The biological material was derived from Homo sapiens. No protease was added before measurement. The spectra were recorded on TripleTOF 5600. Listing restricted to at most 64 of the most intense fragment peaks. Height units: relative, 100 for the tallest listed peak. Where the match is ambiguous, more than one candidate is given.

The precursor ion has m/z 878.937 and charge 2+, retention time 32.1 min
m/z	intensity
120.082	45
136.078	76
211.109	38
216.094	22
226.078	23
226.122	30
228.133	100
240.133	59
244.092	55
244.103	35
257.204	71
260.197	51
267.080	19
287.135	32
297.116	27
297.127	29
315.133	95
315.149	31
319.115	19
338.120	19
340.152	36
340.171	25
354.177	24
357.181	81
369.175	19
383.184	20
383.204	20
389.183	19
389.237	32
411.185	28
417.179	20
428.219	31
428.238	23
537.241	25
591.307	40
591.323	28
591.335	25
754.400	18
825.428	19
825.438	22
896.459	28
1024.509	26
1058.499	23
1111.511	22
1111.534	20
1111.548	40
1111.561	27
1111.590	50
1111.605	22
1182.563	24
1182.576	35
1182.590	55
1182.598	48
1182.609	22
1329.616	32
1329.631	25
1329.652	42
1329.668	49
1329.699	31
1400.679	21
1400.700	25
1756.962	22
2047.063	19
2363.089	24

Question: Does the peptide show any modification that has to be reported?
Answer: No, none.

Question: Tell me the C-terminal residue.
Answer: Leucine or isoleucine [L/I].

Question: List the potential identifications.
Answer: INEAFASQAAYCVEKL (prob. 0.99)

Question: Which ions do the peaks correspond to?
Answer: [(228.13, "b2"), (315.13, "int(NEA)"), (357.18, "b3"), (136.08, "imm Y"), (260.20, "y2"), (120.08, "imm F"), (1329.65, "y12"), (1111.55, "y10"), (211.11, "b2-NH3"), (340.15, "b3-NH3"), (1182.58, "y11"), (287.14, "int(ASQ)"), (389.24, "y3"), (428.22, "b4"), (591.32, "y5"), (411.19, "b4-NH3"), (896.46, "y8"), (1024.51, "y9"), (1400.68, "y13"), (338.12, "int(AYC)"), (825.43, "y7")]

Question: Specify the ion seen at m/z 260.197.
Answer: At m/z 260.197: y2, corresponding to the last 2 residues (KL), charge 1+.

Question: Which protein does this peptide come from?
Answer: 3-ketoacyl-CoA thiolase, peroxisomal (ACAA1, P09110), residues 344 to 359.

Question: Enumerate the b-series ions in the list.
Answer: b2, b3 and b4.

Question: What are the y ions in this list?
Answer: y2, y3, y5, y7, y8, y9, y10, y11, y12 and y13.